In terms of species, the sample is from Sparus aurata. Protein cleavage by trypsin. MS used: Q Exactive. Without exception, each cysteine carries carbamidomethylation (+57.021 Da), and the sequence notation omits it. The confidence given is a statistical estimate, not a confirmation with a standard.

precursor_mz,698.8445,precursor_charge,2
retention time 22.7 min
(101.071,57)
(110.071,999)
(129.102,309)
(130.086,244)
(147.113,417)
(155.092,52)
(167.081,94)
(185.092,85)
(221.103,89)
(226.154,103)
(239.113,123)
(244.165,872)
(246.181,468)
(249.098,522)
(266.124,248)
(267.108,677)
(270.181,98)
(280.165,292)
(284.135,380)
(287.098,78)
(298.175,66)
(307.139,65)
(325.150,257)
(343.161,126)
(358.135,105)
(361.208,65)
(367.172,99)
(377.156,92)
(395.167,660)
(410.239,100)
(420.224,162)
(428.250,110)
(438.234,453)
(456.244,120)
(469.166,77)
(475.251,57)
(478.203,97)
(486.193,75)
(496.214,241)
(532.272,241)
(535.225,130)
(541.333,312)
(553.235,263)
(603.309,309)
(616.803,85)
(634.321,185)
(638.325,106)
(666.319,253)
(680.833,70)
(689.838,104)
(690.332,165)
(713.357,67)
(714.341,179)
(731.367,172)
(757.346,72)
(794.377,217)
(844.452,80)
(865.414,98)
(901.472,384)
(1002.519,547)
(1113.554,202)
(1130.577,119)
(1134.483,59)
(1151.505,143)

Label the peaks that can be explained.
  147.11 y1
  246.18 y2
  361.21 y3
  475.25 y4
  532.27 y5
  603.31 y6
  731.37 y7
  844.45 y8
  901.47 y9
  1002.52 y10
  1130.58 y11
  634.32 y12^2
  267.11 b2
  395.17 b3
  496.21 b4
  553.24 b5
  666.32 b6
  794.38 b7
  865.41 b8
  1151.51 b11
  129.10 y1-H2O
  130.09 y1-NH3
  713.36 y7-H2O
  714.34 y7-NH3
  1113.55 y11-NH3
  249.10 b2-H2O
  377.16 b3-H2O
  478.20 b4-H2O
  535.23 b5-H2O
  325.15 b6-NH3^2
  1134.48 b11-NH3
  239.11 a2
  367.17 a3
  638.33 a6
  689.84 p-H2O^2
  690.33 p-NH3^2
  266.12 internal-HQ
  287.10 internal-GND
  358.14 internal-AGND
  101.07 imm(Q)
  110.07 imm(H)

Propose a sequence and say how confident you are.
(+42.01)-SHQTGIQAGNDVK [0.99]

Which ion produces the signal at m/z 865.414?
Assignment for m/z 865.414: b8, i.e. the first 8 residues (SHQTGIQA), charge 1+.

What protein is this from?
Twinfilin-1 (TWF1, A0A671YCK4), residues 2 to 14.